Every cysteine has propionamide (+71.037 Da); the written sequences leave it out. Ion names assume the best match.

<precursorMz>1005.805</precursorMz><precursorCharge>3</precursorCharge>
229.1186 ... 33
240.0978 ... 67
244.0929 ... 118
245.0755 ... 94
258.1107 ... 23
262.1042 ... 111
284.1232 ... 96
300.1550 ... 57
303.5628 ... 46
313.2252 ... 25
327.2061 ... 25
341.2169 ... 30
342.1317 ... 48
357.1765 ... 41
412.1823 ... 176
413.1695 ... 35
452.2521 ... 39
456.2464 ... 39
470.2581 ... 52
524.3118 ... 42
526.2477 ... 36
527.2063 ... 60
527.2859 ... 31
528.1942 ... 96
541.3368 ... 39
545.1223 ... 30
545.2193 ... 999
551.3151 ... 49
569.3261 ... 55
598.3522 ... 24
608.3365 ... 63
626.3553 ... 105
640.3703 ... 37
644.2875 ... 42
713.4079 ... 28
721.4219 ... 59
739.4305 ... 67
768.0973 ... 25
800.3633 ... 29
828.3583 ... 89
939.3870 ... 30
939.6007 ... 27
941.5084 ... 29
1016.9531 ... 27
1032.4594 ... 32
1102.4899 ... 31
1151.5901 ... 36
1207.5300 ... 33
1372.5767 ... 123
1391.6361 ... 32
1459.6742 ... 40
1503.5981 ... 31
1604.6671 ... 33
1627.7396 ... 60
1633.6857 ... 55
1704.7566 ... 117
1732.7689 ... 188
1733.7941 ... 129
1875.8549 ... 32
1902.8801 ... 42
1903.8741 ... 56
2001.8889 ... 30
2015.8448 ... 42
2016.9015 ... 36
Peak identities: {"262.1042": "y(2)+", "545.2193": "y(5)+", "644.2875": "y(6)+", "1372.5767": "y(12)+", "1503.5981": "y(13)+", "1604.6671": "y(14)+", "229.1186": "b(2)+", "300.1550": "b(3)+", "470.2581": "b(5)+", "569.3261": "b(6)+", "626.3553": "b(7)+", "739.4305": "b(8)+", "1151.5901": "b(12)+", "244.0929": "y(2)-H2O+", "245.0755": "y(2)-NH3+", "527.2063": "y(5)-H2O+", "528.1942": "y(5)-NH3+", "1016.9531": "y(18)-H2O++", "452.2521": "b(5)-H2O+", "551.3151": "b(6)-H2O+", "608.3365": "b(7)-H2O+", "721.4219": "b(8)-H2O+", "541.3368": "a(6)+", "598.3522": "a(7)+", "284.1232": "PGE internal", "341.2169": "VALG internal", "342.1317": "PED internal", "412.1823": "PGEQ internal", "526.2477": "PEDAI internal"}
Peptide matches:
1. EVALGVGIPEDAIFTMPDRGECVPGEQD (90%)
PTMs: only the fixed ones
Formula: C129H203N33O46S2
Calculated monoisotopic mass: 3014.4001 Da
Matched intensity: 63%
Bond coverage: 13 of 27
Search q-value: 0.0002
Residues whose order the peaks leave open: E1-V2, L4-G5, P9-A12, I13-F14, P17-C22, P24-E26, Q27-D28

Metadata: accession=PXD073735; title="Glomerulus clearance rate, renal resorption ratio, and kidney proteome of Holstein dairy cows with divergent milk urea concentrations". The origin of the sample is Bos taurus. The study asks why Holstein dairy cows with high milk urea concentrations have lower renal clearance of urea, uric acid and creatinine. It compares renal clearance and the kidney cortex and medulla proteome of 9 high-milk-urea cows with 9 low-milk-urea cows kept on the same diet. Sample details: strain: German Holstein; material: kidney cortex and medulla; medium: total mixed ration, 15% crude protein. The proteins were cleaved with trypsin. Analysis was carried out on Q Exactive HF.